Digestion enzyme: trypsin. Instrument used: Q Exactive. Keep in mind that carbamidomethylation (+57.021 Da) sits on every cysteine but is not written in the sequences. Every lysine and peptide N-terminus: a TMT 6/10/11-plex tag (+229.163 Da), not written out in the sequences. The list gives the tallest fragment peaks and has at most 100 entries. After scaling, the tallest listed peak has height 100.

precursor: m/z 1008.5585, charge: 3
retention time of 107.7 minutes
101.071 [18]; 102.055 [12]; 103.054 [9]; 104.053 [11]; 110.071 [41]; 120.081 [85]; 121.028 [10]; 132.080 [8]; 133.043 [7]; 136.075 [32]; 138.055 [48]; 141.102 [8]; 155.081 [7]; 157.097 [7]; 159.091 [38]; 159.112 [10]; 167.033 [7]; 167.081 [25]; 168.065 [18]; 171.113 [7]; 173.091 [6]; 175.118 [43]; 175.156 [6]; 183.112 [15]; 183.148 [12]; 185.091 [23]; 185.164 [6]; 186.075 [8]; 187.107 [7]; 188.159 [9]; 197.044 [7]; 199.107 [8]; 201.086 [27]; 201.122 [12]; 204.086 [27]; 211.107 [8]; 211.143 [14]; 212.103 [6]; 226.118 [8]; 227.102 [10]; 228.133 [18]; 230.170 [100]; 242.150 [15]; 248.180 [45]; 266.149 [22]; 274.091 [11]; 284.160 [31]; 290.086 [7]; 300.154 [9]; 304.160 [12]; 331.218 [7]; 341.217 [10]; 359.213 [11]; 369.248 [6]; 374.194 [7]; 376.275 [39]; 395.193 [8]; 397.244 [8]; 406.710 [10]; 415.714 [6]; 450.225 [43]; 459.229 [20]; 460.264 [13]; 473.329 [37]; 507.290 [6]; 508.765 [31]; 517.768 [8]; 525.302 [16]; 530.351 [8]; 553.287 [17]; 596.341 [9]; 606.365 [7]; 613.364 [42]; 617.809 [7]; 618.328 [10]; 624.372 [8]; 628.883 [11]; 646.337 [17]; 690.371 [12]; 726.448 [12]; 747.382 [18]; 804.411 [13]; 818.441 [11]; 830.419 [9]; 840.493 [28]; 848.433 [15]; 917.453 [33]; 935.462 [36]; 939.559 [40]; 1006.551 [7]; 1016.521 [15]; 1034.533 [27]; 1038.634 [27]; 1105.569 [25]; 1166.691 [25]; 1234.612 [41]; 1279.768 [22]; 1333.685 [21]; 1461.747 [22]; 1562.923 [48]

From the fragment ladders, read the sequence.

Precursor m/z 1008.5585 at 3+ works out to 3022.654 Da neutral mass.

Starting from water plus a proton (19.018), the y series reads from the C-terminus:
y1 175.118: +156.100 = R
y2 304.160: +129.042 = E
y? 613.364: +309.204 = an unresolved gap
y? 726.448: +113.084 = L/I
y? 840.493: +114.045 = N
y? 939.559: +99.066 = V
y? 1038.634: +99.075 = V
y? 1166.691: +128.057 = Q
y? 1279.768: +113.077 = L/I
y? 1562.923: +283.155 = an unresolved gap
What is left from the last y ion to MH+: 1460.74 = an unresolved gap

From a start of one proton (1.007), the b ions read from the N-terminal end:
b1 359.213: +358.206 = E with the terminal +229.16
b2 460.264: +101.051 = T
b3 646.337: +186.073 = W
b4 747.382: +101.045 = T
b5 848.433: +101.051 = T
b6 935.462: +87.029 = S
b7 1034.533: +99.071 = V
b8 1105.569: +71.036 = A
b9 1234.612: +129.043 = E
b10 1333.685: +99.073 = V
b11 1461.747: +128.062 = Q

These steps get as far as ETWTTSVAEVQ[283.155 Da]LQVVNL[309.204 Da]ER, leaving the gaps open. L stands for leucine or isoleucine, which have the same mass.

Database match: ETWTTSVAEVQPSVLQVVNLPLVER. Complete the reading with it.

283.155 = PSV (calculated 283.153)
309.204 = PLV (calculated 309.205)
Calculated mass 3022.654 Da; observed 3022.654 Da.

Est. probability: 99%
Peak labels: y1 (175.118); y2 (304.160); y5 (613.364); y6 (726.448); y7 (840.493); y8 (939.559); y9 (1038.634); y10 (1166.691); y11 (1279.768); y14 (1562.923); b1 (359.213); b2 (460.264); b3 (646.337); b4 (747.382); b5 (848.433); b6 (935.462); b7 (1034.533); b8 (1105.569); b9 (1234.612); b10 (1333.685); b11 (1461.747); y5-NH3 (596.341); b5-H2O (830.419); b6-H2O (917.453); b7-H2O (1016.521); a1 (331.218); internal-PSV-H2O (266.149); internal-PSV (284.160); internal-VAE (300.154); internal-VLQ (341.217); internal-PSVL (397.244); internal-PSVLQ (525.302); internal-PSVLQV (624.372); Imm-Q (101.071); Imm-E (102.055); Imm-W (159.091); cleaved tag (230.170)